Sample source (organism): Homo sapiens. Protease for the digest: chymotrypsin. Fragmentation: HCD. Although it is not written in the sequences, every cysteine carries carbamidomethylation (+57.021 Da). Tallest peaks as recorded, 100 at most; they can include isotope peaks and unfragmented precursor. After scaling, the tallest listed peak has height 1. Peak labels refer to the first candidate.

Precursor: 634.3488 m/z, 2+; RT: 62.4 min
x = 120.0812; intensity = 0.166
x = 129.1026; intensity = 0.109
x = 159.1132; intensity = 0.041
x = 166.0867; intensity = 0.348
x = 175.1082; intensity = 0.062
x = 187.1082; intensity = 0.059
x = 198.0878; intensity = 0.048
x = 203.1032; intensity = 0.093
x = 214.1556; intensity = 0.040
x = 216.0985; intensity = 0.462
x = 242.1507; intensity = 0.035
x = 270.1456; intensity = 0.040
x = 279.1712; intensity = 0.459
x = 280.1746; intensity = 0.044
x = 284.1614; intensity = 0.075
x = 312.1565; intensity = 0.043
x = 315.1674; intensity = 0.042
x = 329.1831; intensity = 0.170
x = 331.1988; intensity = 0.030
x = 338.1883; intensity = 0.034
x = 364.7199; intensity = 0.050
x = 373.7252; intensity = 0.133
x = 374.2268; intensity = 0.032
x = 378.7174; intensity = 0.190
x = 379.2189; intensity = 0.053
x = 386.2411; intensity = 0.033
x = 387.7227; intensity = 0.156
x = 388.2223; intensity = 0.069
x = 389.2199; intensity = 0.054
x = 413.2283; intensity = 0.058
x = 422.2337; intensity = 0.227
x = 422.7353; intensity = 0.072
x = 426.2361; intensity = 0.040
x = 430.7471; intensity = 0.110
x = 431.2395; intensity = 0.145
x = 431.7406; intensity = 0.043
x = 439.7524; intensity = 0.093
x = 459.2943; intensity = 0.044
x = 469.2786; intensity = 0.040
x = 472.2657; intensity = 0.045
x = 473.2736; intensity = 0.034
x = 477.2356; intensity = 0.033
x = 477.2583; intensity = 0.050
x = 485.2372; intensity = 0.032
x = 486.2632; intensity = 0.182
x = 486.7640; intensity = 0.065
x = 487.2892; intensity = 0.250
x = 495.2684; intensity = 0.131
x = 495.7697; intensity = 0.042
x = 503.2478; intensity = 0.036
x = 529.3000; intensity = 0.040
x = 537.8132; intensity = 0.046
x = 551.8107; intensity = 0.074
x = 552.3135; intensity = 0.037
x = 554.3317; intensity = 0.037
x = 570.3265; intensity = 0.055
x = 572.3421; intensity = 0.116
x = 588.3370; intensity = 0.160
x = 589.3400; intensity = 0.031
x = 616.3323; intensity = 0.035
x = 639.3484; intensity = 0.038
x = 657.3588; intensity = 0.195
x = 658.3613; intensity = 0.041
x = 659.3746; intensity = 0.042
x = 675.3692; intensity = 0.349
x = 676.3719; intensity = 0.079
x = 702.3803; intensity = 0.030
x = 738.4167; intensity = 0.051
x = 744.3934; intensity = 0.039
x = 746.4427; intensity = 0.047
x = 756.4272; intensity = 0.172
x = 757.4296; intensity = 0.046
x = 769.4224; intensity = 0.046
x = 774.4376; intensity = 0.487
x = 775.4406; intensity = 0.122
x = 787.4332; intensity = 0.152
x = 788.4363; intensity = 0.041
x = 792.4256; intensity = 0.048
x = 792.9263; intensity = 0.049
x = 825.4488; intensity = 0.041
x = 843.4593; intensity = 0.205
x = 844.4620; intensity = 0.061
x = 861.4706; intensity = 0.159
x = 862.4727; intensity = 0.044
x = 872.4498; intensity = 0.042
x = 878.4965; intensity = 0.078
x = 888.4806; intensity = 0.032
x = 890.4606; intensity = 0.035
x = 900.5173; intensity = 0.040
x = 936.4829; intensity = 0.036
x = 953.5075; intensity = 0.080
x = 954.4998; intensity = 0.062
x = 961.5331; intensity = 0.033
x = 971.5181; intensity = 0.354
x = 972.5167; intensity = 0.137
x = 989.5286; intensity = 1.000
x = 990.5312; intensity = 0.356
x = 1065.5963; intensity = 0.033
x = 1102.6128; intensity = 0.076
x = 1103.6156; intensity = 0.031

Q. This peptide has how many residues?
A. It has 12 residues.

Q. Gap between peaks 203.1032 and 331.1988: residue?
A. With a residue mass of 128.0950, lysine (K) matches the gap of 128.0956.

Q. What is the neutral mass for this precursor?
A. The value is 1266.683 Da, the product of (m/z − 1.00728) and 2.

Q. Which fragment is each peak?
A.
166.0867,y1+ +F
279.1712,y2+ +I
1065.5963,y10+
203.1032,b2+ +TT
331.1988,b3+ +K
487.2892,b5+ +GV
588.3370,b6+ +T
675.3692,b7+ +S
338.1883,b7++
774.4376,b8+ +V
387.7227,b8++
861.4706,b9+ +S
431.2395,b9++
989.5286,b10+ +Q
495.2684,b10++
1102.6128,b11+ +I
551.8107,b11++
389.2199,y3-H2O+
477.2356,y4-NH3+
469.2786,b5-H2O+
570.3265,b6-H2O+
657.3588,b7-H2O+
329.1831,b7-H2O++
756.4272,b8-H2O+
378.7174,b8-H2O++
843.4593,b9-H2O+
422.2337,b9-H2O++
971.5181,b10-H2O+
486.2632,b10-H2O++
175.1082,a2+
459.2943,a5+
746.4427,a8+
961.5331,a10+
159.1132,internal SV-CO
187.1082,internal SV
198.0878,internal SQ-H2O
214.1556,internal QI-CO
216.0985,internal SQ
242.1507,internal QI
315.1674,internal VSQ
386.2411,internal TKGV
120.0812,Imm-F
280.1746,y2+ M+1
379.2189,b8-H2O++ M+1
388.2223,b8++ M+1
422.7353,b9-H2O++ M+1
431.7406,b9++ M+1
486.7640,b10-H2O++ M+1
495.7697,b10++ M+1
552.3135,b11++ M+1
589.3400,b6+ M+1
658.3613,b7-H2O+ M+1
676.3719,b7+ M+1
757.4296,b8-H2O+ M+1
775.4406,b8+ M+1
844.4620,b9-H2O+ M+1
862.4727,b9+ M+1
972.5167,b10-H2O+ M+1
990.5312,b10+ M+1
1103.6156,b11+ M+1

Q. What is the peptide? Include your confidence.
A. TTKGVTSVSQIF
Reliability: almost certain

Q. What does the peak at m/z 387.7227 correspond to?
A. m/z 387.7227 is labelled b8++, which refers to the first 8 residues (TTKGVTSV), charge 2+.

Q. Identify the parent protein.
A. Plasma protease C1 inhibitor (SERPING1, P05155), residues 214 to 225.